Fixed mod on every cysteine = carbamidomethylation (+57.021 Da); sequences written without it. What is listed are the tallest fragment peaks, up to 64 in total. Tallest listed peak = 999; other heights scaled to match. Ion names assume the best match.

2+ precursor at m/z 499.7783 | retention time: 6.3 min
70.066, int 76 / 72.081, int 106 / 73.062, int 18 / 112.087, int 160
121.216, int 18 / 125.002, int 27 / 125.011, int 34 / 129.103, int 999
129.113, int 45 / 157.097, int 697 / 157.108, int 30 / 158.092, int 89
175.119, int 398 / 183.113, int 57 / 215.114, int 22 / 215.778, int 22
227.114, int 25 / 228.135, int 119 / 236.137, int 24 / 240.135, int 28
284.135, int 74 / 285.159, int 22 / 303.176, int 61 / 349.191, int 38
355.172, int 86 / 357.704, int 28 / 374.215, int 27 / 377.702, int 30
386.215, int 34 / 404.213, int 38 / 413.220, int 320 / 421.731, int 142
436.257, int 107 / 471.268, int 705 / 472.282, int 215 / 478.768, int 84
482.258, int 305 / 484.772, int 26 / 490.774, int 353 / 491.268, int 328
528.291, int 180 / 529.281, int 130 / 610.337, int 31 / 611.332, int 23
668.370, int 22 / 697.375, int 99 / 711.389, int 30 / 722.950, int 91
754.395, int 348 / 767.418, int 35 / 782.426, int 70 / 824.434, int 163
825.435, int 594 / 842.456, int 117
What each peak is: y1 = 175.12, y3 = 303.18, y4 = 374.22, y5 = 471.27, y5²⁺ = 236.14, y7²⁺ = 357.70, y8²⁺ = 386.22, y9 = 842.46, y9²⁺ = 421.73, b2 = 157.10, b3 = 228.14, b4 = 285.16, b6 = 528.29, b9 = 767.42, b10 = 824.43, y1-H2O = 157.11, y1-NH3 = 158.09, y2-NH3 = 215.11, y6-NH3 = 610.34, y7-NH3 = 697.38, y7-NH3²⁺ = 349.19, y8-NH3 = 754.40, y8-NH3²⁺ = 377.70, y9-NH3 = 825.44, y9-NH3²⁺ = 413.22, b10-NH3²⁺ = 404.21, a2 = 129.10, prec-H2O²⁺ = 490.77, prec-NH3²⁺ = 491.27, int PAA = 240.14, imm P = 70.07, imm V = 72.08, imm R-NH3 = 112.09, imm R = 129.11
Possible identities: {"GVAGSRPAAGR": 0.99}
Modified residues: none
Chemical formula: C40H71N17O13
Theoretical neutral mass: 997.5417 Da
Explained intensity: 82%
Backbone bonds with an ion: 8 of 10
Organism: Frankia alni
Stretches of unproven order: G1-V2, S5-R6

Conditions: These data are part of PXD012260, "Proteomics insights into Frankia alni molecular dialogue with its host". Source species: Frankia alni ACN14a. Sample details: strain: ACN14a. Proteolysis: trypsin. Instrument | Q Exactive.